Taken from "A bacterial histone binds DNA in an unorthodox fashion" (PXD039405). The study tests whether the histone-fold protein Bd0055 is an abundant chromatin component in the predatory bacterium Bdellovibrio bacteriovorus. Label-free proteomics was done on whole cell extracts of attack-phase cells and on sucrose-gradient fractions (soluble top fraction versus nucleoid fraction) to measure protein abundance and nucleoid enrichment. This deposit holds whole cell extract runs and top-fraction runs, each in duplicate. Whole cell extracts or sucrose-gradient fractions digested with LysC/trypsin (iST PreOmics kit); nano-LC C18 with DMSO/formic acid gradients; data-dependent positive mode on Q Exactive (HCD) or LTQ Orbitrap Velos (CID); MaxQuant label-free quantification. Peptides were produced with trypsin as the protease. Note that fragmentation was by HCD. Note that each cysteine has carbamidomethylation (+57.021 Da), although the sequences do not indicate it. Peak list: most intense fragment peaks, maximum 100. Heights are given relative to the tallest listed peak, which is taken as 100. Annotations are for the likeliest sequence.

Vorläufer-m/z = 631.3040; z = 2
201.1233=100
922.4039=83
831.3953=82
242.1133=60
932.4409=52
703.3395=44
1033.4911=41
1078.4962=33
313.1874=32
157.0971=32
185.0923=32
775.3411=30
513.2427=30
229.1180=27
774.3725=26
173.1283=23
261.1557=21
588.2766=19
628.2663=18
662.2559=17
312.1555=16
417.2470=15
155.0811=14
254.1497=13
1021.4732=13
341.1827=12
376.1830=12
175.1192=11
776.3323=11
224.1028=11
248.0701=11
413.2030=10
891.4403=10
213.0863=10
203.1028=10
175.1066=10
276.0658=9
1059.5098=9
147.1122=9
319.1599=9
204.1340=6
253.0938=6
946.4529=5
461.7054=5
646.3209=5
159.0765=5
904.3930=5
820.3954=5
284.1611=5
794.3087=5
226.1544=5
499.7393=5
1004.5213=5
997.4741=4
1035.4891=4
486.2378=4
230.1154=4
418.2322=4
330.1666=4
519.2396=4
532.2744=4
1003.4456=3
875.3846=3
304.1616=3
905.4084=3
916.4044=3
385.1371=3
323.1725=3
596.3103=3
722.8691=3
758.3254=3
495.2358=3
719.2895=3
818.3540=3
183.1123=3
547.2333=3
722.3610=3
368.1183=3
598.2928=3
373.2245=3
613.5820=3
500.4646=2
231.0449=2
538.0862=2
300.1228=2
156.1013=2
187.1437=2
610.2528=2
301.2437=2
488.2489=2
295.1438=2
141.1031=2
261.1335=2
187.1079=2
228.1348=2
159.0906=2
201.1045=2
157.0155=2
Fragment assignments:
- y1, 175.1192
- a2, 201.1233
- b2, 229.1180
- int TGA, 230.1154
- y2, 304.1616
- b3-H2O, 312.1555
- b3, 330.1666
- b4-H2O, 413.2030
- y3, 417.2470
- y4, 532.2744
- b7-H2O, 598.2928
- y5, 646.3209
- y6, 703.3395
- y7, 774.3725
- y8, 831.3953
- y9, 932.4409
- y10, 1033.4911
First choice: DITTGAGNDIER
Probability correct: 99%
Runners-up: none found
Mods: none
Chemical formula: C50H84N16O22
Calculated mass: 1260.5946 Da
Mass error: -0.9 ppm
Cleavages seen: 10 of 11
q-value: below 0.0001
Protein match: ATP-dependent zinc metalloprotease FtsH 1 (ftsH1, Q6MLS7)
Protein positions: 493-504
Observed mass: 1260.593 Da
Residues the ladder does not order: D1-I2
Apparently also in the isolation window: SPGVFFDHDGGK (2+), giving y1 147.1122, b2 185.0923, y2 204.1340, b3 242.1133, y3 261.1557, b4 341.1827, y4 376.1830, b5 488.2489, y5 513.2427, y6 628.2663, y7 775.3411, y8 922.4039, y9 1021.4732, y10 1078.4962